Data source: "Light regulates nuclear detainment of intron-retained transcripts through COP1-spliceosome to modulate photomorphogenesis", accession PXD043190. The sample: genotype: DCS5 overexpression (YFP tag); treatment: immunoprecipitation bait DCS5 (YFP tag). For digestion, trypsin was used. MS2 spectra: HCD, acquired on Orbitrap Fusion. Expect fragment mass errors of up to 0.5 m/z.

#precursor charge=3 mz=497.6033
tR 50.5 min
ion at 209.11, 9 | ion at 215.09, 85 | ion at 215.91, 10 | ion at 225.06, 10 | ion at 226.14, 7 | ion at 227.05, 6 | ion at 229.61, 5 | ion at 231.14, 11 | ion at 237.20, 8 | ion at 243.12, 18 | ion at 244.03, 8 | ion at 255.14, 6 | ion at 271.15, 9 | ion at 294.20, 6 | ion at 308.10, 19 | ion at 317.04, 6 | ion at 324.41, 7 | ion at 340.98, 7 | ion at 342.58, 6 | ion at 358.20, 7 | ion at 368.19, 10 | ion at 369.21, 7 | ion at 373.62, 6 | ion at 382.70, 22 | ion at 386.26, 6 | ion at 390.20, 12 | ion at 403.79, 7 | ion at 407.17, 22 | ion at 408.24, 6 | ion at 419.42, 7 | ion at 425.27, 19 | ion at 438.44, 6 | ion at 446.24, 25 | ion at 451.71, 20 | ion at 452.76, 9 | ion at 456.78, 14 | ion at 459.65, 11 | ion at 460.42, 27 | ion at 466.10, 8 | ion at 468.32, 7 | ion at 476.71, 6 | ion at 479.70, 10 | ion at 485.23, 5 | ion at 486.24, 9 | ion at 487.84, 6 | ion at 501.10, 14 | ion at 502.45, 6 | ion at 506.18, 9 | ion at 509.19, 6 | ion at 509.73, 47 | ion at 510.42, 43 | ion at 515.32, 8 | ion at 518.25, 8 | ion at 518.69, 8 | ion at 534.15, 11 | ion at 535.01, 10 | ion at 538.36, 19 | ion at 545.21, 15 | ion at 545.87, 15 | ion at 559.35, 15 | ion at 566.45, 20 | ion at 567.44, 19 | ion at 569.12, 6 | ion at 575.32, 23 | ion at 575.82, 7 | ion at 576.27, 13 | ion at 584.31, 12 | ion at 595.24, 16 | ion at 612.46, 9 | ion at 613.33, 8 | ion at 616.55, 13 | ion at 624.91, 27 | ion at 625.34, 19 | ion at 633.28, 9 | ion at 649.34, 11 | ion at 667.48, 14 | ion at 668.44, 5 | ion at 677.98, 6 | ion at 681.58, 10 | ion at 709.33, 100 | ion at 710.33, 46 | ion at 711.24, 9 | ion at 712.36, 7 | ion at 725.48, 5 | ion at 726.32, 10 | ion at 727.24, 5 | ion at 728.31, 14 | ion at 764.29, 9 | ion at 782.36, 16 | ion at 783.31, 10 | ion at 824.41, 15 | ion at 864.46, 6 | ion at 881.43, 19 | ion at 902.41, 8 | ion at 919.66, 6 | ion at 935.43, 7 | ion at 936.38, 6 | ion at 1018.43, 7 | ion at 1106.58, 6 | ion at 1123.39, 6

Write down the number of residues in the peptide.
Peptide length = 13 residues.

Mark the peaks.
- b_6-H2O, 709.33
- a_2, 215.09
- b_6-H2O+i, 710.33
- y_11(2+), 624.91
- y_10(2+), 575.32
- y_7(2+), 382.70
- y_4-H2O, 407.17
- y_4, 425.27
- y_5, 538.36
- b_2, 243.12
- b_5-H2O, 595.24
- b_7, 824.41
- y_6, 667.48
- y_2, 231.14
- b_9(2+), 534.15
- b_2-H2O, 225.06
- y_12(2+), 681.58
- y_3, 368.19
- y_7, 764.29
- b_8-H2O, 935.43
- y_4-H2O+i, 408.24
- b_8-H2O+i, 936.38
- y_6+i, 668.44

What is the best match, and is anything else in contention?
ELVDRNPELGHVL
ID confidence: 0.99
Other candidates: none

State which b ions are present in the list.
b2, b7 and b9.

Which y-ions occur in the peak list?
y2, y3, y4, y5, y6, y7, y10, y11 and y12.